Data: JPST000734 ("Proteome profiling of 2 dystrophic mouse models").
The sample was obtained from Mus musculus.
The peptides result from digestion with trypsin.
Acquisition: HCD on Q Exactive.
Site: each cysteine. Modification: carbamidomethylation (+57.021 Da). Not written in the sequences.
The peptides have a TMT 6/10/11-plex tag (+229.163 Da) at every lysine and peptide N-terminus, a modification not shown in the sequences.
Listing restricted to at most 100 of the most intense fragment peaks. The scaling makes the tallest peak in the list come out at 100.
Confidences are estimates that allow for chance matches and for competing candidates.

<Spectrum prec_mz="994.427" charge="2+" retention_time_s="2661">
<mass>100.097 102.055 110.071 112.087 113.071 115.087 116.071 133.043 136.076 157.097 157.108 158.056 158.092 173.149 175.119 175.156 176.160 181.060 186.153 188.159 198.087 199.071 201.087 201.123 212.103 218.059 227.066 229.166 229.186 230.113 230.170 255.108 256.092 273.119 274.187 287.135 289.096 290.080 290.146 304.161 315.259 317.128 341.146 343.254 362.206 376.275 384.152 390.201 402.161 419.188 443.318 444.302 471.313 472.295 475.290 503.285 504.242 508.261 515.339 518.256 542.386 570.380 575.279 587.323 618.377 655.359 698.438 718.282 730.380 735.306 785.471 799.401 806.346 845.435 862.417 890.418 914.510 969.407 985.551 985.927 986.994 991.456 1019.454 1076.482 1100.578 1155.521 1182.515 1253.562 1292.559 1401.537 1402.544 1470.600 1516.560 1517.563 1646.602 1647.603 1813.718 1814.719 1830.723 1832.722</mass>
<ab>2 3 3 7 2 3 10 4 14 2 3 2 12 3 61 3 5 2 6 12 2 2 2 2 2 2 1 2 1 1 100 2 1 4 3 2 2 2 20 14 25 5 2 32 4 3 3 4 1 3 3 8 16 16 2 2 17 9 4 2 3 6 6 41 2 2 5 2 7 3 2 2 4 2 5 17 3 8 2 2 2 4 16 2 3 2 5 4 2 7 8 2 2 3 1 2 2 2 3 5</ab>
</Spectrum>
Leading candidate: LEDE(+14.02)CEYACGVEDR (strong)
Modified residues: methylation on E4
Molecular formula: C78[13C]4H127N20[15N]O32S2
Explained intensity: 69%
Cleavages seen: 13 of 13
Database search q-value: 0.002
Precursor neutral mass: 1986.839 Da
Identified fragments: 175.12: y1, 290.15: y2, 419.19: y3, 518.26: y4, 575.28: y5, 735.31: y6, 806.35: y7, 969.41: y8, 1401.54: y11, 1516.56: y12, 343.25: b1, 472.30: b2, 587.32: b3, 730.38: b4, 890.42: b5, 1019.45: b6, 1182.52: b7, 1253.56: b8, 1470.60: b10, 157.11: y1-H2O, 158.09: y1-NH3, 273.12: y2-NH3, 402.16: y3-NH3, 718.28: y6-NH3, 315.26: a1, 444.30: a2, 862.42: a5, 991.46: a6, 985.93: precursor-NH3 2+, 157.10: int GV, 218.06: int CG, 289.10: int ACG, 290.08: int CE, 317.13: int CGV, 102.06: immonium E, 112.09: immonium R-NH3, 133.04: immonium C(cam), 136.08: immonium Y, 230.17: tag ion, 1402.54: y11 M+1, 1517.56: y12 M+1